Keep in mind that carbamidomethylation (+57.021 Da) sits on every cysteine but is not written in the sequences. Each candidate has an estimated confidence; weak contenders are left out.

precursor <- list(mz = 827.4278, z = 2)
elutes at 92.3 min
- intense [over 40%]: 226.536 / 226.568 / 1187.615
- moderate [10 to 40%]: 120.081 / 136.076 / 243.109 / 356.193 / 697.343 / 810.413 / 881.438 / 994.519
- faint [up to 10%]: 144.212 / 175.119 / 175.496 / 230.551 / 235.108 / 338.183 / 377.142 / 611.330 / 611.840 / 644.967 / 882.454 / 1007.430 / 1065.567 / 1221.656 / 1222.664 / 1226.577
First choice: VDFNLALASFESNVK
Reliability: 90%
Modifications: none | Precursor mass error: +0.0 ppm | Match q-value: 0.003 | Protein: Carrier domain-containing protein (FOMPIDRAFT_1169721, S8F6C6) | Order taken from the database: V1-L5, S9-K15
Fragment annotation: 120.081 is imm(F), 810.413 is y7, 881.438 is y8, 994.519 is y9, 1065.567 is y10

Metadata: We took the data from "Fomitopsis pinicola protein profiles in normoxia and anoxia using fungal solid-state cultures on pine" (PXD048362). Sample: Fomitopsis pinicola. The digest was prepared with trypsin. For these measurements the instrument was Orbitrap Exploris 480.